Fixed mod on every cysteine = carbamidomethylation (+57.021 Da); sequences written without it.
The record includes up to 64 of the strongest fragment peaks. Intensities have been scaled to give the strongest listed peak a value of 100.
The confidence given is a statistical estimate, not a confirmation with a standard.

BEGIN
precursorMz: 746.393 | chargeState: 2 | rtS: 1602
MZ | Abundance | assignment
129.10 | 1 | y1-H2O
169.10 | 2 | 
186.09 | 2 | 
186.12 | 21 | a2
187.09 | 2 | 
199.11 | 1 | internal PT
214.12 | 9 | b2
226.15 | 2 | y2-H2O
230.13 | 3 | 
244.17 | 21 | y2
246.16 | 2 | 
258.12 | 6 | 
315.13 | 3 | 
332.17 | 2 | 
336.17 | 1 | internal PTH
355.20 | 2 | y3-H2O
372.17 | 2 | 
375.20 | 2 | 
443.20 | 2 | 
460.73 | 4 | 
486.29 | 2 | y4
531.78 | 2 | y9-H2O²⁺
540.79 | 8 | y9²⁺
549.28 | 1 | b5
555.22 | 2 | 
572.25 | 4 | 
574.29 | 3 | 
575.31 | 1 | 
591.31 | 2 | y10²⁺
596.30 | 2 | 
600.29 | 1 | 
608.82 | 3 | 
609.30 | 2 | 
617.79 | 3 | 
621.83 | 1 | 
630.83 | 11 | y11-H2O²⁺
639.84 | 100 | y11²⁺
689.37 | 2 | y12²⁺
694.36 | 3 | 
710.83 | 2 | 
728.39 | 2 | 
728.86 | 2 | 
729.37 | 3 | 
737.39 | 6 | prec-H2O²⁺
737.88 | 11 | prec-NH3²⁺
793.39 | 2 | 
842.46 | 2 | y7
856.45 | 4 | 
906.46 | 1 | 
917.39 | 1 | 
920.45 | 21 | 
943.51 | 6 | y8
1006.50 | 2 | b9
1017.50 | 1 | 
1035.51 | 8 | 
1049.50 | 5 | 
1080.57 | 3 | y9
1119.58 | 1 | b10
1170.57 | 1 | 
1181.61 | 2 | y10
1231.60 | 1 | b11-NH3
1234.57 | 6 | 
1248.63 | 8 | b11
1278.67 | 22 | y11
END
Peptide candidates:
#1 NVPTHTNLELEPK: confident
Modified residues: none | Matched intensity: 69% | Backbone bonds with an ion: 9 of 12 | Residues the ladder does not order: N7-E9, P12-K13

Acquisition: How were the ions fragmented? By HCD. Material: synthetic peptides.